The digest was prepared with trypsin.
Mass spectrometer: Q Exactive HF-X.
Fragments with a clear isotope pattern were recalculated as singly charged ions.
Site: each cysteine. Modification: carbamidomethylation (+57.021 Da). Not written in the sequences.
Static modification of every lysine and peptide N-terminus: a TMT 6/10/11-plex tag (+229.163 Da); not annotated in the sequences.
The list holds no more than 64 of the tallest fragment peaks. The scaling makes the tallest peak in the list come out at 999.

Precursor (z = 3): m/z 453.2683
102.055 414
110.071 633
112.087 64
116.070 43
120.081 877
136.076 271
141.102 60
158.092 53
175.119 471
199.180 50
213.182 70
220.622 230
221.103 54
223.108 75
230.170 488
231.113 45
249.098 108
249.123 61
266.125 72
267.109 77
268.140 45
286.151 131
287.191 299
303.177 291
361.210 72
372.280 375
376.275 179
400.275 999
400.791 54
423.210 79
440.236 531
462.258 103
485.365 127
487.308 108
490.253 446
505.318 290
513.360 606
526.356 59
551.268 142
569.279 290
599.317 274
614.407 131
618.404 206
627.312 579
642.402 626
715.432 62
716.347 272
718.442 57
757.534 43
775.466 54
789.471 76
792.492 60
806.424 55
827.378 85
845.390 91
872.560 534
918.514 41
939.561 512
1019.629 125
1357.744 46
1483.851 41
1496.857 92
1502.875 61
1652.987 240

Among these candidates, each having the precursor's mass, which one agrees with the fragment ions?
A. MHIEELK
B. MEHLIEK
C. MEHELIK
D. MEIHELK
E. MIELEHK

Answer: B

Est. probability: 99%
Fragment assignments: y1 at 376.28, y2 at 505.32, y3 at 618.40, b1 at 361.21, b2 at 490.25, b3 at 627.31, y2-H2O at 487.31, a2 at 462.26, a3 at 599.32, imm E at 102.06, imm H at 110.07, intact tag at 230.17